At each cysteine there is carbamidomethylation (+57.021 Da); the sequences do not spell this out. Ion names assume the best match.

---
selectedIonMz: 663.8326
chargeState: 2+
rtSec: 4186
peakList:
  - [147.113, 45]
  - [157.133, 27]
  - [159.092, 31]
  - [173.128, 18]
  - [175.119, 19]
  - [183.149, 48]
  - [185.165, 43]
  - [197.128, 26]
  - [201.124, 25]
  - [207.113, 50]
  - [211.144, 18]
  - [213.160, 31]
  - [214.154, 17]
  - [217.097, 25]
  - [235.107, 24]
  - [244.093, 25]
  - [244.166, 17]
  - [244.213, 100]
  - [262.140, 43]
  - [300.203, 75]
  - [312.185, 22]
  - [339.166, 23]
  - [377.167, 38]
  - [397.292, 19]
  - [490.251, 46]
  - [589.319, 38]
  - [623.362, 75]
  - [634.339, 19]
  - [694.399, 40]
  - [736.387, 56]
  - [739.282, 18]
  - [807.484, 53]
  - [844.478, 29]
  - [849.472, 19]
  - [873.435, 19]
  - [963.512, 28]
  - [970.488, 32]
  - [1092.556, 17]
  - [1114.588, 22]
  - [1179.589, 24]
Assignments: 147.11 = y1 +K | 262.14 = y2 +D | 377.17 = y3 +D | 490.25 = y4 +I | 589.32 = y5 +V | 736.39 = y6 +F | 849.47 = y7 +L | 963.51 = y8 +N | 1092.56 = y9 +E | 1179.59 = y10 +S | 235.11 = b2 +FS | 217.10 = b2-H2O | 207.11 = a2
Match: FSENLFVIDDK [confident, 99%]
Chemical formula: C61H91N13O20 | Monoisotopic mass: 1325.6503 Da | Precursor error: +0.2 ppm | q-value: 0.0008 | Protein match: Multidrug resistance protein, putative (EHI_100320, C4M0V2) | Residues: 1103-1113 | Organism: Entamoeba histolytica | Order not shown by the fragments: none

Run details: Sample from Entamoeba histolytica HM-1:IMSS. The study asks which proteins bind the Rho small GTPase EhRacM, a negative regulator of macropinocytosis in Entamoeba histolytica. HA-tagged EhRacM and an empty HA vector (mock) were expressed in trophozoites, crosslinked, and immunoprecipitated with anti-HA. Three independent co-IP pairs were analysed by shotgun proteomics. Proteolytic enzyme: trypsin. Instrument: Orbitrap Fusion Lumos.